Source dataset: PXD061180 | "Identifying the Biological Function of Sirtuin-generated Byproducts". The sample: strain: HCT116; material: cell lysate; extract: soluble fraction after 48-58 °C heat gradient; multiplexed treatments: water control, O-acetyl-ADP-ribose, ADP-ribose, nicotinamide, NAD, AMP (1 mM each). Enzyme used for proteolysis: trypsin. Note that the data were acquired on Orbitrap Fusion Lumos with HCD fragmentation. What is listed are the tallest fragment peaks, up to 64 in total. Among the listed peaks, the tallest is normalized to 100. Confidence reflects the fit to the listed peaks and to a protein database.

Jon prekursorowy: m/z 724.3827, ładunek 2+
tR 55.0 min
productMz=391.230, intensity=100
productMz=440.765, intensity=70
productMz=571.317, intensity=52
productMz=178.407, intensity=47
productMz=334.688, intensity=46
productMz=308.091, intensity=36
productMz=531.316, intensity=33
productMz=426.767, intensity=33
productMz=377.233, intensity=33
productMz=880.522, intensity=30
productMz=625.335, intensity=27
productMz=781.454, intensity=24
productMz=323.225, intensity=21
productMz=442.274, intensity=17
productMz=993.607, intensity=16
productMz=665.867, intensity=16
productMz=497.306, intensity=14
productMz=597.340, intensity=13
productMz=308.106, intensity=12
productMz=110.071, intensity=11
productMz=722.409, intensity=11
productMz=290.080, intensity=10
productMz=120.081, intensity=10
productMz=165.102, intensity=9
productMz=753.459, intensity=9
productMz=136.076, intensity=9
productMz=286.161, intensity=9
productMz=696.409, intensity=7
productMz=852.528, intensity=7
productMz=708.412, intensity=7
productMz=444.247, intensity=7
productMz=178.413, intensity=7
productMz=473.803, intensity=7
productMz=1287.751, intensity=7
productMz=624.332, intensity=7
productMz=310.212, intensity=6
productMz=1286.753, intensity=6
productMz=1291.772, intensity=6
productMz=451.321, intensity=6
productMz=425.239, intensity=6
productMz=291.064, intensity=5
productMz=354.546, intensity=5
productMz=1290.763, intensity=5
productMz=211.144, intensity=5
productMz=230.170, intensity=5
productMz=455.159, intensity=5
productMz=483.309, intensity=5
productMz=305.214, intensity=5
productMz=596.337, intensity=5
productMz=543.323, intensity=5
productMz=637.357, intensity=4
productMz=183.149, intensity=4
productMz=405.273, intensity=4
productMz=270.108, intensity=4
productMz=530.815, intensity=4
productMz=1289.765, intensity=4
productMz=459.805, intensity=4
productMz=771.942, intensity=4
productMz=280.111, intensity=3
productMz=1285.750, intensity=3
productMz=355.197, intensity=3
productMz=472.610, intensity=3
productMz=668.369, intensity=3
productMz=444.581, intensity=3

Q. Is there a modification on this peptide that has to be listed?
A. Yes, modified as follows: a TMTpro tag on the N-terminus and carbamidomethylation on C8.

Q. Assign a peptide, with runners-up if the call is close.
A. [TMTpro]-HEPLVLFC[Carbamidomethyl]E
Conf.: 0.99

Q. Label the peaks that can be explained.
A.
110.071,H immonium
120.081,F immonium
183.149,PL-CO internal
211.144,PL internal
280.111,FC[Carbamidomethyl]-CO internal
290.080,y2-H2O
305.214,intact tag
308.091,y2
308.106,FC[Carbamidomethyl] internal
310.212,PLV internal
391.230,b4++
440.765,b5++
442.274,b1
455.159,y3
497.306,b6++
543.323,a2
571.317,b2
668.369,b3
753.459,a4
781.454,b4
852.528,a5
880.522,b5
993.607,b6

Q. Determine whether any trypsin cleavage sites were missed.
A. Count: 0.

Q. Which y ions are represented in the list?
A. y2 and y3.

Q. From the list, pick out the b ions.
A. b1, b2, b3, b4, b5 and b6.